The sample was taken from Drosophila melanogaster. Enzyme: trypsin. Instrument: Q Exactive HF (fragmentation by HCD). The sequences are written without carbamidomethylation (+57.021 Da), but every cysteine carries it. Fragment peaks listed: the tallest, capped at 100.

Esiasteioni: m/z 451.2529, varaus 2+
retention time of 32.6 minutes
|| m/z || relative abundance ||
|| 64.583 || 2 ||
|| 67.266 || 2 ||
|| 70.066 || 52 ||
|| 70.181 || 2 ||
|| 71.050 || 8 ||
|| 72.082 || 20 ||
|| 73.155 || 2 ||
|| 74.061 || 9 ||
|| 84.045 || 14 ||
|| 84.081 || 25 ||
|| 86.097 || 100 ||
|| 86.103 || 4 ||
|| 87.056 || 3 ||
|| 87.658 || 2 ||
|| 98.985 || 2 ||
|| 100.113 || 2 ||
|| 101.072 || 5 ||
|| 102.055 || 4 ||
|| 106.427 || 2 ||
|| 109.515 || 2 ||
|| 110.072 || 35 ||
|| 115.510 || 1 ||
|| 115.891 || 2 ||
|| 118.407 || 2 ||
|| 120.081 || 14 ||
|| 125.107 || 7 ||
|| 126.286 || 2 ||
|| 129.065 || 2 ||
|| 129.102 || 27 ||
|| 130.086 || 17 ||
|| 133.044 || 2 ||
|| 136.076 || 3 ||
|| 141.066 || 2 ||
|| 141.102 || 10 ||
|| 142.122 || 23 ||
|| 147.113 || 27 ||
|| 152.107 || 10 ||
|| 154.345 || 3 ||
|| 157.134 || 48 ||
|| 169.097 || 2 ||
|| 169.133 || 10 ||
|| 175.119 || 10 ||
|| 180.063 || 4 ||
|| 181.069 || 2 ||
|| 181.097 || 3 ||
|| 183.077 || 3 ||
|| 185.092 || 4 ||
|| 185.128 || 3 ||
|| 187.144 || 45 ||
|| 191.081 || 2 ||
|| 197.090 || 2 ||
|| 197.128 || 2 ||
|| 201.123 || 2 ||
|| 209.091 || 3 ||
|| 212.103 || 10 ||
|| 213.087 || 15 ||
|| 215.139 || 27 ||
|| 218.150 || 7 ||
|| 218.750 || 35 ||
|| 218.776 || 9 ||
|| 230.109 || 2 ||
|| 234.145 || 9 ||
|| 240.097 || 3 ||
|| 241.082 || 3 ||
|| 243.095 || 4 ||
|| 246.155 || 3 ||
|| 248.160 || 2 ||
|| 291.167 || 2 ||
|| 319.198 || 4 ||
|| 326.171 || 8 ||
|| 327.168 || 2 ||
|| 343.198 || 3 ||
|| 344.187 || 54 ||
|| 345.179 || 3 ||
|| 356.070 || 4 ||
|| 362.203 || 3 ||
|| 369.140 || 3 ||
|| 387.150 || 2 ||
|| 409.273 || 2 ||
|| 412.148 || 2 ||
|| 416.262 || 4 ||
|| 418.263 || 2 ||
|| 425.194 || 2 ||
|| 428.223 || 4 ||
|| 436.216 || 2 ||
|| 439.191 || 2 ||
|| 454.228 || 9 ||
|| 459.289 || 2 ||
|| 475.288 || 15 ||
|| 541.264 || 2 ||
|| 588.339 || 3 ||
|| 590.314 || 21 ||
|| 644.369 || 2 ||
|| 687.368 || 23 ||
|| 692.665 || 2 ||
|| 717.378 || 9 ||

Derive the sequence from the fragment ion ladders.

The precursor appears at m/z 451.2529 with charge 2+; its neutral mass is 900.491 Da.

The y-ion series, read from the C-terminus, with a start of 19.018 (water plus a proton):
y1 147.113: +128.095 = K
y2 234.145: +87.032 = S
y3 362.203: +128.058 = Q
y4 475.288: +113.085 = L/I
y5 590.314: +115.026 = D
y6 687.368: +97.054 = P
Last y ion to MH+: 214.13 = a gap (could be L/I + T, in either order)

Result: [214.13 Da]PDLQSK, incomplete where a mass is shown. Leu and Ile weigh the same, so both are written L.

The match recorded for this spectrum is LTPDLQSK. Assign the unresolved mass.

214.13 Da is LT, whose residues add up to 214.132.
The whole peptide comes to 900.492 Da, against 900.491 measured.

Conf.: 99%
Annotation:
* 70.07 = imm. P
* 74.06 = imm. T
* 84.05 = imm. Q-NH3
* 84.08 = imm. K-NH3
* 86.10 = imm. L/I
* 101.07 = imm. Q
* 129.10 = y1-H2O
* 130.09 = y1-NH3
* 147.11 = y1
* 185.09 = int(PD-CO)
* 187.14 = a2
* 197.13 = b2-H2O
* 213.09 = int(PD)
* 215.14 = b2
* 234.15 = y2
* 326.17 = int(PDL)
* 344.19 = y6^2
* 345.18 = y3-NH3
* 362.20 = y3
* 454.23 = int(PDLQ)
* 475.29 = y4
* 541.26 = int(PDLQS)
* 590.31 = y5
* 687.37 = y6